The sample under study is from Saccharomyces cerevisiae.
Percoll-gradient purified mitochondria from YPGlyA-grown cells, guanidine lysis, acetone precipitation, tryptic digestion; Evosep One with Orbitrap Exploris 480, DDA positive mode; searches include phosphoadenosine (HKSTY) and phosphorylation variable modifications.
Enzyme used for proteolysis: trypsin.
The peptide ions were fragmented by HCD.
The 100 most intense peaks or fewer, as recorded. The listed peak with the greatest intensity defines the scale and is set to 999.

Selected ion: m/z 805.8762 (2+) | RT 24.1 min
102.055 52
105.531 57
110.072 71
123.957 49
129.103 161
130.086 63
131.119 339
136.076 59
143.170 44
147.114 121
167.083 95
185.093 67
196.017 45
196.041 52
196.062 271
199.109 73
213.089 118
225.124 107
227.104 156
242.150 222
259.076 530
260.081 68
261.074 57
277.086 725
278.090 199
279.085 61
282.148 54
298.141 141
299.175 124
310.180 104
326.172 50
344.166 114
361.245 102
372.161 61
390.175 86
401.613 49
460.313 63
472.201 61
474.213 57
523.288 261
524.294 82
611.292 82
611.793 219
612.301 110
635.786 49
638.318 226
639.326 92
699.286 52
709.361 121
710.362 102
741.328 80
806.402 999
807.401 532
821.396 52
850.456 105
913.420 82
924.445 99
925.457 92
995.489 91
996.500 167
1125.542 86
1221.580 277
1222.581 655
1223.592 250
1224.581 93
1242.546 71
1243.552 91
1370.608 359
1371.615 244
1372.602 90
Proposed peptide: EM(+15.99)IPEASQAN(+0.98)GGVYK
Certainty: 99%
Theoretical neutral mass: 1609.7294 Da | Mass error: +5.2 ppm | Explained intensity: 37% | Bond coverage: 9 of 14 | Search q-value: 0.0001 | From protein: D-2-hydroxyglutarate--pyruvate transhydrogenase DLD2 (DLD2, P46681) | Position in protein: 391-405 | Measured neutral mass: 1609.738 Da
Fragment matches: 102.055 a1, 129.103 y1-18, 130.086 y1-17, 136.076 imm(Y), 147.114 y1, 213.089 b2-64, 259.076 b2-18, 260.081 b2-18 isotope, 277.086 b2, 278.090 b2 isotope, 298.141 int(PEA), 310.180 y2, 326.172 b3-64, 372.161 b3-18, 390.175 b3, 523.288 y5, 524.294 y5 isotope, 611.292 y12^2+, 638.318 y6, 639.326 y6 isotope, 709.361 y7, 710.362 y7 isotope, 924.445 y9, 995.489 y10, 1221.580 y12